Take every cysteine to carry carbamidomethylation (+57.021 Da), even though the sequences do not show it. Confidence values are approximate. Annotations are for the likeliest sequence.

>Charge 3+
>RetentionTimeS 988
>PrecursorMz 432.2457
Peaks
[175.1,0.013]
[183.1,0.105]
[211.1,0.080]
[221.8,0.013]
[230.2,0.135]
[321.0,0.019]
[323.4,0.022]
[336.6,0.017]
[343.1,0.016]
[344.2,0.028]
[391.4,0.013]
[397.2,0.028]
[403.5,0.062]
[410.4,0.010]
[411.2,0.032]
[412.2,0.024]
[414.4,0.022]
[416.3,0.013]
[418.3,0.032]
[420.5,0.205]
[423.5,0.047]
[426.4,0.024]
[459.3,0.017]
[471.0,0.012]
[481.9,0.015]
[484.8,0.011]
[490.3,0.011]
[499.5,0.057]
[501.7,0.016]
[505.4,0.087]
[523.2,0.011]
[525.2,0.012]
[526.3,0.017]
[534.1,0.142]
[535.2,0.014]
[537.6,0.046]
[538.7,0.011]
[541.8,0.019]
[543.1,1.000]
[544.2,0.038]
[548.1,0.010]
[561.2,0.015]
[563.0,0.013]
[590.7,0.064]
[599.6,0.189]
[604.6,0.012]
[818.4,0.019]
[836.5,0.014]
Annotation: {"a2": 183.1, "b2": 211.1, "y3++": 230.2, "y7++": 420.5, "p-H2O+++": 426.4, "y9++": 499.5, "y10-H2O++ or y10-NH3++": 534.1, "y10++": 543.1, "y11++": 599.6}
Peptide candidates:
  PLSGTPAPN[Deamidated]KRR, 98%
PTMs: deamidation on N9
Calculated mass: 1293.7153 Da
Mass error: -0.0 ppm
Matched intensity: 68%
Bond coverage: 5 of 11
Protein match: Myozenin-1 (Myoz1, Q9JK37)
Location: 2-13
Organism: Mus musculus
Precursor neutral mass: 1293.715 Da
Stretches of unproven order: G4-T5, P6-N9, K10-R12

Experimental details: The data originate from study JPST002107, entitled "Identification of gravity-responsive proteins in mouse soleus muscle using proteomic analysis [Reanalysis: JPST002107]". Species sampled: Mus musculus. Sample conditions: strain: C57BL/6J; material: soleus muscle; treatment: hypergravity. Protein cleavage by trypsin. The instrument used was LTQ Orbitrap Elite. Fragment masses are of low resolution, good to about 0.5 m/z.